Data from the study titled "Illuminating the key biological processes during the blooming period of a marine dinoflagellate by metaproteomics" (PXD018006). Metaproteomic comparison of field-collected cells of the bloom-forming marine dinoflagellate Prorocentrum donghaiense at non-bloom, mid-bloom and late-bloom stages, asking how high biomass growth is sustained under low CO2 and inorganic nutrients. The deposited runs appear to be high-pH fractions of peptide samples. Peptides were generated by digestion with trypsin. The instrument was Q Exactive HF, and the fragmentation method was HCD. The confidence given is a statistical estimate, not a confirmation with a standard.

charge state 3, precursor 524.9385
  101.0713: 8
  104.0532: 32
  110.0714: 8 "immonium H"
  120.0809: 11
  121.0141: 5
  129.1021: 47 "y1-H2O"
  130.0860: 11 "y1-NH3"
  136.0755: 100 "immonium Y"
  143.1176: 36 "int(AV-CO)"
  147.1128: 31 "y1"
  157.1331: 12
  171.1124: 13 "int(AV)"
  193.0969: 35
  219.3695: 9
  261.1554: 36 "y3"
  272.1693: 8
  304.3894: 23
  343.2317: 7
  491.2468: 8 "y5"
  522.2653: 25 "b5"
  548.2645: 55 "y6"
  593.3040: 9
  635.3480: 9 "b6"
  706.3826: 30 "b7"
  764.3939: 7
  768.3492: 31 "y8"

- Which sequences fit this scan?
  LDHGVLAVGYGTEGGK [99%]

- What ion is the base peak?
  m/z 136.0755 represents immonium Y, namely the immonium ion of tyrosine.

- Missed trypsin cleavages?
  Count: 0.

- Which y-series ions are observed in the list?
  y1, y3, y5, y6 and y8.